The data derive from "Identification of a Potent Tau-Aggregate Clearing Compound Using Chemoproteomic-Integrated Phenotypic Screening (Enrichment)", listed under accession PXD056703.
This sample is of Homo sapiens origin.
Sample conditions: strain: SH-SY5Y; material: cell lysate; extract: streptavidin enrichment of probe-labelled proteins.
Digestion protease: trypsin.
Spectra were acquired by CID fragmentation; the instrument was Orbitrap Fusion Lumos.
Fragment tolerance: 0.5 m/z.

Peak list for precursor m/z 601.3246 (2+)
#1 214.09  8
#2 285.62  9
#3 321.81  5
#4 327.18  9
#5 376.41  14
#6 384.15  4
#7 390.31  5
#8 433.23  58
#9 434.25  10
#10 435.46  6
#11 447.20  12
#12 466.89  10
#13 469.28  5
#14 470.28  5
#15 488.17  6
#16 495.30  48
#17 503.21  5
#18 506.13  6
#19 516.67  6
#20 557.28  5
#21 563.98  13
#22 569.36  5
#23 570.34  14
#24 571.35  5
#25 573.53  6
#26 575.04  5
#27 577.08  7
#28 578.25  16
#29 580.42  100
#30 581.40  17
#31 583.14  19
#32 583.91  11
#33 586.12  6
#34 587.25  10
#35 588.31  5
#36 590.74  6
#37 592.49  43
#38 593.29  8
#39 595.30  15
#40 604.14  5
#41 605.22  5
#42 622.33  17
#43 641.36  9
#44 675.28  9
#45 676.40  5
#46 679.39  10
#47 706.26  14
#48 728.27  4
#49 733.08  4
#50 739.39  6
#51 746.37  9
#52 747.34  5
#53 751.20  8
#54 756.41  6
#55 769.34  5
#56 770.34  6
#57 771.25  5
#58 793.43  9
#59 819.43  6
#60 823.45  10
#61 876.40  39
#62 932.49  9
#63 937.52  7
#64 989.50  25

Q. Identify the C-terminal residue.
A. K = lysine.

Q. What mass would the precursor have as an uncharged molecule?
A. Neutral mass = 2 × (m/z − 1.00728) = 1200.635 Da.

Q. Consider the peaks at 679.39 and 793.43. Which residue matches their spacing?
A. Difference 114.04, in line with asparagine (N) (residue mass 114.04).

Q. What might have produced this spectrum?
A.
#1 YTGSNVFGK[+229.1629] 99%

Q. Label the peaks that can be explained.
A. {"376.41": "y1", "433.23": "y2", "580.42": "y3", "679.39": "y4", "793.43": "y5", "937.52": "y7", "469.28": "y7++", "622.33": "b6", "769.34": "b7", "506.13": "b5-NH3", "605.22": "b6-NH3", "592.49": "precursor-H2O++", "434.25": "y2 M+1", "581.40": "y3 M+1"}

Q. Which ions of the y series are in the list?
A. y1, y2, y3, y4, y5 and y7.

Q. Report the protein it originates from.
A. Inactive ubiquitin thioesterase OTULINL (OTULINL, Q9NUU6), residues 190 to 198.

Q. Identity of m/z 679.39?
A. That peak, m/z 679.39, is y4: the last 4 residues (VFGK), charge 1+.

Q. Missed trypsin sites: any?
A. No site was missed.